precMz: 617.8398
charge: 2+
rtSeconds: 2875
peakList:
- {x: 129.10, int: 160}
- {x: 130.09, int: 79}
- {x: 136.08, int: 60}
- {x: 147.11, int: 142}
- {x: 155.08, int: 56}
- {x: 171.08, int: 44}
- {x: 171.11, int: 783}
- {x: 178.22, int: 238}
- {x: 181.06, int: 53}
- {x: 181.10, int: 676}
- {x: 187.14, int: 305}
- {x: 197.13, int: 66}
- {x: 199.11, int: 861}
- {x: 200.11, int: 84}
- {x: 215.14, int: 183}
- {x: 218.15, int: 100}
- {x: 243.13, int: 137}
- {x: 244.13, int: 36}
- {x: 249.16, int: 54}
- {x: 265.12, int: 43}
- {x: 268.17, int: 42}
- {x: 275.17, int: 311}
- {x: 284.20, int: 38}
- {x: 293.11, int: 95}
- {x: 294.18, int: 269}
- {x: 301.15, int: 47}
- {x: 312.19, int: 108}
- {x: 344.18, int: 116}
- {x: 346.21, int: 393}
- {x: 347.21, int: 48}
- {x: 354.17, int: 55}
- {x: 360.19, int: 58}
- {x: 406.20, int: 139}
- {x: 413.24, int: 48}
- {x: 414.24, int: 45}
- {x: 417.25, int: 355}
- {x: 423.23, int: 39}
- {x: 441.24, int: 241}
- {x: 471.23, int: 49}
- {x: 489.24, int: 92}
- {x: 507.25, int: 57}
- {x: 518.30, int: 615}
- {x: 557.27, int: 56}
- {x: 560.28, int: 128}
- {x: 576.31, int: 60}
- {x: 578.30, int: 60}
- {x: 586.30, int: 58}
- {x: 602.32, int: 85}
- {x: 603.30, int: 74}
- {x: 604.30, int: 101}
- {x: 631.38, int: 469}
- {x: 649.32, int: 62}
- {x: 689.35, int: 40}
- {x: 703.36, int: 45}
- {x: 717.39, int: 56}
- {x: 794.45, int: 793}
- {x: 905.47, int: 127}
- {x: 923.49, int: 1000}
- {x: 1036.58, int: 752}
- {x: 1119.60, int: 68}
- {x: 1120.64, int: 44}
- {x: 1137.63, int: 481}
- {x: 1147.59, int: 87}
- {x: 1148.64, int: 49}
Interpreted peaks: y1+ 147.11, y2+ 218.15, y3+ 275.17, y4+ 346.21, y5+ 417.25, y6+ 518.30, y7+ 631.38, y8+ 794.45, y9+ 923.49, y10+ 1036.58, y11+ 1137.63, b2+ 199.11, b3+ 312.19, b4+ 441.24, b5+ 604.30, b6+ 717.39, y1-H2O+ 129.10, y1-NH3+ 130.09, y9-H2O+ 905.47, y11-H2O+ 1119.60, b2-H2O+ 181.10, b3-H2O+ 294.18, b4-H2O+ 423.23, b5-H2O+ 586.30, a2+ 171.11, a3+ 284.20, a4+ 413.24, a5+ 576.31, internal-TI-CO 187.14, internal-TI-H2O 197.13, internal-TI 215.14, internal-IE 243.13, internal-TAA 244.13, internal-EY-CO 265.12, internal-EY 293.11, internal-TAAG 301.15, internal-IEY 406.20, imm. Y 136.08
Match: PTIEYLTAAGAK 0.99
Mass error: +3.7 ppm
Share of listed intensity explained: 85%
Cleavages seen: 11 of 11
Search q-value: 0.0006
Neutral mass: 1233.665 Da
Peptide ends: one end was not made by the enzyme
Residues the ladder does not order: none

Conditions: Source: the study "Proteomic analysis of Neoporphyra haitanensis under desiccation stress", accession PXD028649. The biological source of the sample is Pyropia haitanensis. Proteins were subjected to digestion with trypsin. Spectra were recorded on Orbitrap Fusion Lumos using HCD fragmentation.